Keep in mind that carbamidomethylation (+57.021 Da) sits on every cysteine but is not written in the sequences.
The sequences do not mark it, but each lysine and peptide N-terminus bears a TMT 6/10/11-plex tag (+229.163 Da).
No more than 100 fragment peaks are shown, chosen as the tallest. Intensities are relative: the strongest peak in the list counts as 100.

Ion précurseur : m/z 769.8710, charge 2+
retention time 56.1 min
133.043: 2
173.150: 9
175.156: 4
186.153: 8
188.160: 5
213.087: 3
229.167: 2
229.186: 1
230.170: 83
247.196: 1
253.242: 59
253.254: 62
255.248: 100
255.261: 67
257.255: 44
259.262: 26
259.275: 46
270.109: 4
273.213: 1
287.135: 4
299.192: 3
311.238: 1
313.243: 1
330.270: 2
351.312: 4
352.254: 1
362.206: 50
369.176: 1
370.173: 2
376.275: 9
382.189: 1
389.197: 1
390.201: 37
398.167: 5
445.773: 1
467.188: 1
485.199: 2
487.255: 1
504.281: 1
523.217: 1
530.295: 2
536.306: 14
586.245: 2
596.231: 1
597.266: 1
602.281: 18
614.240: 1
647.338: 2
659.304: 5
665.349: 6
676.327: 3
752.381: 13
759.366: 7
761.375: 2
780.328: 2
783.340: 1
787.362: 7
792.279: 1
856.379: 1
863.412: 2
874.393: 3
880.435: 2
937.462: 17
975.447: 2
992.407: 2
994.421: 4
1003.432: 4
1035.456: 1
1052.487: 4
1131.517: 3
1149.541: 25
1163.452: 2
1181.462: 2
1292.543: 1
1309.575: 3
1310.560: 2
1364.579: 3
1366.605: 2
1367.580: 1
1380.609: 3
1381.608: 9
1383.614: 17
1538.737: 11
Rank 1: CPDGQSECK
Certainty: near certain, 99%
Other contenders: none found
Error: +0.3 ppm
Intensity explained: 39%
Backbone bonds with an ion: 8 of 8
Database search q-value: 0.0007
Order taken from the database: none
Interpreted peaks: 133.043 (imm. C(cam)), 230.170 (tag ion), 270.109 (PDG internal), 362.206 (a(1)), 376.275 (y(1)), 390.201 (b(1)), 398.167 (PDGQ internal), 485.199 (PDGQS internal), 487.255 (b(2)), 536.306 (y(2)), 602.281 (b(3)), 614.240 (PDGQSE internal), 647.338 (y(3)-H2O), 659.304 (b(4)), 665.349 (y(3)), 752.381 (y(4)), 759.366 (a(5)), 787.362 (b(5)), 856.379 (b(6)-H2O), 863.412 (y(5)-NH3), 874.393 (b(6)), 880.435 (y(5)), 937.462 (y(6)), 975.447 (a(7)), 1003.432 (b(7)), 1035.456 (y(7)-NH3), 1052.487 (y(7)), 1149.541 (y(8)), 1538.737 (precursor)

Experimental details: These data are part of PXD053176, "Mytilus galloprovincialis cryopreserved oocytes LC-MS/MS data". The sample comes from Mytilus galloprovincialis. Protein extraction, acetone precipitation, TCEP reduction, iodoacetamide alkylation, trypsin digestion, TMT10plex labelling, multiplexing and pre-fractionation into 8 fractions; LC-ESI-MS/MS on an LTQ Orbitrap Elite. Experimental condition: material: oocytes; multiplexed conditions: seawater control, DMSO 1.5 M, ethylene glycol 1.5 M, each cryoprotectant with flash freezing or monitored slow freezing; fraction: 1. For digestion, trypsin was used. Acquisition instrument: LTQ Orbitrap Elite.